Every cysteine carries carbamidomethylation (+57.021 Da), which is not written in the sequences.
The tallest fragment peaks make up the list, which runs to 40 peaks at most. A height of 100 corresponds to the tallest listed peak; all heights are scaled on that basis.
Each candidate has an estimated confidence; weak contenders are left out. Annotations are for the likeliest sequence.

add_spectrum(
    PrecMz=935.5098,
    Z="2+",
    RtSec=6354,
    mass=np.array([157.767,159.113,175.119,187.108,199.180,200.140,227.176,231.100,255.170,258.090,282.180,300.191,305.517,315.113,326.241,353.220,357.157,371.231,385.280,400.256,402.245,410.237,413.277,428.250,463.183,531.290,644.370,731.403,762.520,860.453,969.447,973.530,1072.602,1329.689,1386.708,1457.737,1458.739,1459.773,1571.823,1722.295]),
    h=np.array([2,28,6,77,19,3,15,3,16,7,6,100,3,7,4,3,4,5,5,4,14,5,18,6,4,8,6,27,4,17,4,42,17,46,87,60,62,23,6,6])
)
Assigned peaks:
mz,ion
159.113,a2
175.119,y1
187.108,b2
199.180,internal-LI-CO
227.176,internal-LI
258.090,internal-PC
282.180,b3-H2O
300.191,b3
315.113,internal-GPC
326.241,internal-VLI
357.157,internal-PCV
385.280,a4
402.245,y3
413.277,b4
531.290,y4
644.370,y5
731.403,y6
860.453,y7
973.530,y8
1072.602,y9
1329.689,y11
1386.708,y12
1457.737,y13
1458.739,y13 iso1
Potential peptides:
1. SVLIAGPCVIESLENLR (0.99)
Formula: C81H140N22O26S; Calculated mass: 1869.0030 Da; Intensity explained: 87%; Species: Helicobacter pylori; Neutral mass: 1869.005 Da

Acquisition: Digestion of the proteins employed trypsin.